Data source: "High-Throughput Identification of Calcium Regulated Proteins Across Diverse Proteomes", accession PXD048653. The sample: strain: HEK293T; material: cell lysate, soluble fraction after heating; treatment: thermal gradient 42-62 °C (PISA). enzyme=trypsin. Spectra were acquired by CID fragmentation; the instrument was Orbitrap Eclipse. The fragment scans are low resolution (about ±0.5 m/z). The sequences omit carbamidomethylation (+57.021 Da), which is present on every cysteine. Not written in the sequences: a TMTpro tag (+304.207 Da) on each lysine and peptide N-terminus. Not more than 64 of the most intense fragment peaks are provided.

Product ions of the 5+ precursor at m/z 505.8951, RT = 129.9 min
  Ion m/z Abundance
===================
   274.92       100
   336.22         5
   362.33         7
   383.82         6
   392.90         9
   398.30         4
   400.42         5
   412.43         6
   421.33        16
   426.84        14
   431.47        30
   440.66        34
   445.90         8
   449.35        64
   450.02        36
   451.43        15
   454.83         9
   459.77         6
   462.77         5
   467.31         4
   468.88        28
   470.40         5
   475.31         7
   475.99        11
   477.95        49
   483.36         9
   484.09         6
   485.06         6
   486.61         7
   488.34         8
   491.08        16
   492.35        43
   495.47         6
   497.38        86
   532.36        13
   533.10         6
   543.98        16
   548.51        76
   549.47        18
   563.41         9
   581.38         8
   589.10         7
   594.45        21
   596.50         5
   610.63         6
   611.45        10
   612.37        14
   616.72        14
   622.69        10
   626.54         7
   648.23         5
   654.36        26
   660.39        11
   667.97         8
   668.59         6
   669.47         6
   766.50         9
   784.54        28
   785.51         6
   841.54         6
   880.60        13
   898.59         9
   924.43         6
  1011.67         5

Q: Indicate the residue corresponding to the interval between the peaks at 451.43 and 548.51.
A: Gap 97.08: proline (P), residue mass 97.05.

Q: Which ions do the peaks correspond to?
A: 274.92 (y2++) | 362.33 (b1) | 392.90 (b5++) | 421.33 (a2) | 431.47 (y5++) | 449.35 (b2) | 451.43 (y1) | 477.95 (b7++) | 495.47 (y6++) | 548.51 (y2) | 549.47 (y2 isotope) | 594.45 (b3-H2O) | 596.50 (y8++) | 611.45 (b10++) | 612.37 (b3) | 667.97 (b11++) | 766.50 (b5-H2O) | 784.54 (b5) | 785.51 (b5 isotope) | 1011.67 (b8)

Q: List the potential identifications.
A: GSYGDLGGPIITTQVTIPK - 99%

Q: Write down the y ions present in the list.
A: y1, y2, y5, y6 and y8.

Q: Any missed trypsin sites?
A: There are none.

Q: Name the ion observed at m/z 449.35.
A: The annotation at m/z 449.35 is b2, which stands for the first 2 residues (GS), charge 1+.